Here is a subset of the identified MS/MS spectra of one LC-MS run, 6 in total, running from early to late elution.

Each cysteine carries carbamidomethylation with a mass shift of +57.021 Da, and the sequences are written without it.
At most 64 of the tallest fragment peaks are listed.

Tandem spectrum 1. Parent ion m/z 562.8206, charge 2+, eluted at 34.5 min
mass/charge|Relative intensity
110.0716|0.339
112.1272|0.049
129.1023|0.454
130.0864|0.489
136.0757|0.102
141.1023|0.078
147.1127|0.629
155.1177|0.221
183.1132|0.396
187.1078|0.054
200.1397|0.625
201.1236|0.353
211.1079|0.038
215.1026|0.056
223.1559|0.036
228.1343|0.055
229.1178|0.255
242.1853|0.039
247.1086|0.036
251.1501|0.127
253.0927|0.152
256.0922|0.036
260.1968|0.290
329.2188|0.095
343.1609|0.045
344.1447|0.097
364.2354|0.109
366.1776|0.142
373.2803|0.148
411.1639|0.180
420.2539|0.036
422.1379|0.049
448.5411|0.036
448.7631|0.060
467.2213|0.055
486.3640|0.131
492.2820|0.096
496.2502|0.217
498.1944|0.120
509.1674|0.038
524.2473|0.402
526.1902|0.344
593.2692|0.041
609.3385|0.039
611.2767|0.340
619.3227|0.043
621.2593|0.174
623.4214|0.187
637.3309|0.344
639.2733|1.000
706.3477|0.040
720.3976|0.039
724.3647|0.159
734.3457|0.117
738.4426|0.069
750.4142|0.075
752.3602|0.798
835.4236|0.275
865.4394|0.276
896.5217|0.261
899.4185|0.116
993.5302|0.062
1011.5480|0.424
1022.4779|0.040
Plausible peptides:
  IDGTDHLILK, probability 99%
Peak labels: 147.1127 -> y1, 260.1968 -> y2, 373.2803 -> y3, 486.3640 -> y4, 623.4214 -> y5, 420.2539 -> y7(2+), 896.5217 -> y8, 448.7631 -> y8(2+), 1011.5480 -> y9, 229.1178 -> b2, 639.2733 -> b6, 752.3602 -> b7, 865.4394 -> b8, 129.1023 -> y1-H2O, 130.0864 -> y1-NH3, 242.1853 -> y2-H2O, 993.5302 -> y9-H2O, 211.1079 -> b2-H2O, 621.2593 -> b6-H2O, 734.3457 -> b7-H2O, 201.1236 -> a2, 611.2767 -> a6, 724.3647 -> a7, 223.1559 -> int. HL-CO, 251.1501 -> int. HL, 253.0927 -> int. DH, 364.2354 -> int. HLI, 366.1776 -> int. DHL, 411.1639 -> int. GTDH, 467.2213 -> int. TDHL, 110.0716 -> Imm-H

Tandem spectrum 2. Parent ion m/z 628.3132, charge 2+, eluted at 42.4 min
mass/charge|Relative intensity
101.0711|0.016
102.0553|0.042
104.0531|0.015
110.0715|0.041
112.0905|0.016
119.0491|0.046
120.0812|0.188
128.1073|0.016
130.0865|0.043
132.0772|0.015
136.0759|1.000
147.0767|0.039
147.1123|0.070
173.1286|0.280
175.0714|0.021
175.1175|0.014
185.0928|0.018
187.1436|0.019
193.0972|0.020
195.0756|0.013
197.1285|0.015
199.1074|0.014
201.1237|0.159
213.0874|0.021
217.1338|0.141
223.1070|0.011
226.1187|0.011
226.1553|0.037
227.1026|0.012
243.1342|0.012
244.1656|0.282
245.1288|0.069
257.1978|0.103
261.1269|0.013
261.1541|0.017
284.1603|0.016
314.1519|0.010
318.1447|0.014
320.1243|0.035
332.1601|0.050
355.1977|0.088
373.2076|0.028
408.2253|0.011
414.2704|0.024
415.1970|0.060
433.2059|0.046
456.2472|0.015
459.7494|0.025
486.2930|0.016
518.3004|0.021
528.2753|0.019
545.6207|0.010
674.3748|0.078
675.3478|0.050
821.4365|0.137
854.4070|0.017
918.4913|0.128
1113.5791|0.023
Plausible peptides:
  SSYPFSTIEPK, probability 99%
Peak labels: 147.1123 -> y1, 244.1656 -> y2, 373.2076 -> y3, 486.2930 -> y4, 674.3748 -> y6, 821.4365 -> y7, 918.4913 -> y8, 459.7494 -> y8(2+), 175.0714 -> b2, 130.0865 -> y1-NH3, 226.1553 -> y2-H2O, 355.1977 -> y3-H2O, 320.1243 -> b3-H2O, 147.0767 -> a2, 199.1074 -> int. EP-CO, 217.1338 -> int. PF-CO, 227.1026 -> int. EP, 243.1342 -> int. IE, 245.1288 -> int. PF, 314.1519 -> int. PFS-H2O, 332.1601 -> int. PFS, 433.2059 -> int. PFST, 102.0553 -> Imm-E, 120.0812 -> Imm-F, 136.0759 -> Imm-Y

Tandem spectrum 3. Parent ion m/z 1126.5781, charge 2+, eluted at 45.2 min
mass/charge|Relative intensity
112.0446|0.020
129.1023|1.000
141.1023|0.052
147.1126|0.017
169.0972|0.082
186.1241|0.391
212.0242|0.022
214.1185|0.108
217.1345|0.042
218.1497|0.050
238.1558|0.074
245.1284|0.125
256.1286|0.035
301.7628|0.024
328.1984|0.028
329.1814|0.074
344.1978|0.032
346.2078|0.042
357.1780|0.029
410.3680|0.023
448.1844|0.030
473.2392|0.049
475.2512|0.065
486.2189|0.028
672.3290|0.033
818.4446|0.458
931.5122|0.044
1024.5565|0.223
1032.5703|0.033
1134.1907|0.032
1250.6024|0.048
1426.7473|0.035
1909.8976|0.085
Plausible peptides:
  NVKPASTETYETLPFVEQAK, probability 90%
Peak labels: 147.1126 -> y1, 218.1497 -> y2, 346.2078 -> y3, 475.2512 -> y4, 818.4446 -> y7, 1032.5703 -> y9, 214.1185 -> b2, 129.1023 -> y1-H2O, 328.1984 -> y3-H2O, 329.1814 -> y3-NH3, 186.1241 -> a2, 256.1286 -> int. PAS, 344.1978 -> int. PFV, 357.1780 -> int. VEQ, 473.2392 -> int. PFVE, 486.2189 -> int. PASTE

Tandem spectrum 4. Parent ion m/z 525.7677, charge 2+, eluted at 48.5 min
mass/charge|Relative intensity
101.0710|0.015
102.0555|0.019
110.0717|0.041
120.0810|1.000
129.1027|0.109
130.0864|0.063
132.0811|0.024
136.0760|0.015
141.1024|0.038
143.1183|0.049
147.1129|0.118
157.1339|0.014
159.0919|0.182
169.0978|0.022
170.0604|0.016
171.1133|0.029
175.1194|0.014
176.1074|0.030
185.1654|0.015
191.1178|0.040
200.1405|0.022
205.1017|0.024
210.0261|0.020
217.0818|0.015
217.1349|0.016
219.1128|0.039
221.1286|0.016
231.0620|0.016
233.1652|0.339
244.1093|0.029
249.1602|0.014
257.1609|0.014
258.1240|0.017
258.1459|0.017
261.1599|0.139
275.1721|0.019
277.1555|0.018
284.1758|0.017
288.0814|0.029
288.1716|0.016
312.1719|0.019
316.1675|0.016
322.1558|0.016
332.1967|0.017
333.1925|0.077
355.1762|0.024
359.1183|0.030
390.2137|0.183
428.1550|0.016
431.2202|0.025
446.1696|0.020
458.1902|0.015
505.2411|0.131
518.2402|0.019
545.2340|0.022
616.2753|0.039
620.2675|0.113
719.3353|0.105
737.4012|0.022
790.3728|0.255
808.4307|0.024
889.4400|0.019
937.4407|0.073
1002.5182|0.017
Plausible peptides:
  LFAVDDGWK, probability 99%
Peak labels: 147.1129 -> y1, 333.1925 -> y2, 390.2137 -> y3, 505.2411 -> y4, 620.2675 -> y5, 719.3353 -> y6, 790.3728 -> y7, 937.4407 -> y8, 261.1599 -> b2, 332.1967 -> b3, 129.1027 -> y1-H2O, 130.0864 -> y1-NH3, 316.1675 -> y2-NH3, 233.1652 -> a2, 143.1183 -> int. AV-CO, 171.1133 -> int. AV, 191.1178 -> int. FA-CO, 219.1128 -> int. FA, 231.0620 -> int. DD, 244.1093 -> int. GW, 288.0814 -> int. DDG, 120.0810 -> Imm-F, 159.0919 -> Imm-W

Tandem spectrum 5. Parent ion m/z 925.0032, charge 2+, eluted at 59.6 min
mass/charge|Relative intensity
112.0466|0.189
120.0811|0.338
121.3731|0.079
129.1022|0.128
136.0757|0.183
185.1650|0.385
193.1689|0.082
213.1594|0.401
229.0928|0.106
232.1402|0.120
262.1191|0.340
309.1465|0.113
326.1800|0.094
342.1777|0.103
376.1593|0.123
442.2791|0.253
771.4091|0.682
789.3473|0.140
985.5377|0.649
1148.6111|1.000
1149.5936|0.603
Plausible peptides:
  IVFNNLYTITNNPIGR, probability 90%
Peak labels: 232.1402 -> y2, 442.2791 -> y4, 771.4091 -> y7, 985.5377 -> y9, 1148.6111 -> y10, 213.1594 -> b2, 185.1650 -> a2, 229.0928 -> int. NN, 262.1191 -> int. FN, 342.1777 -> int. NNL, 376.1593 -> int. FNN, 120.0811 -> Imm-F, 136.0757 -> Imm-Y

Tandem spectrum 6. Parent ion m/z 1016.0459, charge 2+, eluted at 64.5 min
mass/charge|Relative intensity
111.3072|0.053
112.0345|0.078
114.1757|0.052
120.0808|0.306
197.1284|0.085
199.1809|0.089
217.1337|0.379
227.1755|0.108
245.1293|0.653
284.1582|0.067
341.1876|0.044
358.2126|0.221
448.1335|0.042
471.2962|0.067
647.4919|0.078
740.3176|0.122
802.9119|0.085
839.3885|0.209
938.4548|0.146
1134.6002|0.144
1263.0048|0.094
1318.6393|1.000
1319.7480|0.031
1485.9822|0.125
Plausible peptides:
  ILEPFLPSPVVVGSDGNYK, probability 90%
Peak labels: 740.3176 -> y7, 839.3885 -> y8, 938.4548 -> y9, 227.1755 -> b2, 199.1809 -> a2, 197.1284 -> int. PV, 217.1337 -> int. PF-CO, 245.1293 -> int. PF, 284.1582 -> int. SPV, 358.2126 -> int. PFL, 120.0808 -> Imm-F

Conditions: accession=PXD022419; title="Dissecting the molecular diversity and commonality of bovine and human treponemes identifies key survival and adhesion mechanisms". Sample conditions: organism: Treponema pedis; material: cell pellet. The sample was digested using trypsin. Acquisition was done on Q Exactive.